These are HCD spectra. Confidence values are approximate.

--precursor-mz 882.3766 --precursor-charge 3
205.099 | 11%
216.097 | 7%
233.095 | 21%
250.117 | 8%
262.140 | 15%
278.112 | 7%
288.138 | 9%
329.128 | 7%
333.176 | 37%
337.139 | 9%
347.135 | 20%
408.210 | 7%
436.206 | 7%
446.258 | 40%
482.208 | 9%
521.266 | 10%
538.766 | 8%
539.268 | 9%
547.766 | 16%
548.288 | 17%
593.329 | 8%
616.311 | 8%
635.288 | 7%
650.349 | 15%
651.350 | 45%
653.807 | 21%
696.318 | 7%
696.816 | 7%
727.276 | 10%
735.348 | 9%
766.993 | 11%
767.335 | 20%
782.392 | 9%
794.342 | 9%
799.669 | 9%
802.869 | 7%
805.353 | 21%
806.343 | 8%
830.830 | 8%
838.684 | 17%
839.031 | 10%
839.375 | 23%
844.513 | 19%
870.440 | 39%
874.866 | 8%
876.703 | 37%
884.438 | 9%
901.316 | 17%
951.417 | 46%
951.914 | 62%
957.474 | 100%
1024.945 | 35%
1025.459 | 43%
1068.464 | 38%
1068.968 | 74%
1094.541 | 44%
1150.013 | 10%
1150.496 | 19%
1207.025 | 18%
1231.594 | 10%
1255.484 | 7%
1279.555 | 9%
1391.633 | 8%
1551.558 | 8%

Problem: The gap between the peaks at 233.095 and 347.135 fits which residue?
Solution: The gap comes to 114.040. The residue that fits is asparagine (N), residue mass 114.043.

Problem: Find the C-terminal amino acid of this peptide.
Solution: Arginine (R).

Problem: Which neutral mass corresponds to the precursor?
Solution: In daltons, 2644.108, from (m/z − 1.00728) × 3.

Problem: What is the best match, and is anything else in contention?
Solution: MTNYSFHC[+57.0215]NVC[+57.0215]HHSGNTYFLR
Confidence: firm, 99%

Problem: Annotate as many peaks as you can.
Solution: a2 205.10; internal TN 216.10; b2 233.10; internal NY-CO 250.12; internal NY 278.11; b3-H2O 329.13; b3 347.14; y9-H2O(2+) 538.77; y9-NH3(2+) 539.27; y9(2+) 547.77; y10(2+) 616.31; y11(2+) 696.32; y11(2+) M+1 696.82; b6-NH3 727.28; y13(2+) 802.87; y7 870.44; parent-NH3(3+) 876.70; y15(2+) 951.42; y15(2+) M+1 951.91; y8 957.47; y16(2+) 1024.95; y17(2+) 1068.46; y17(2+) M+1 1068.97; y9 1094.54; y18(2+) 1150.01; y19(2+) 1207.03; y10 1231.59; y11 1391.63

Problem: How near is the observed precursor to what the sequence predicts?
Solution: With a calculated m/z of 882.3792, the error comes to -3.0 ppm.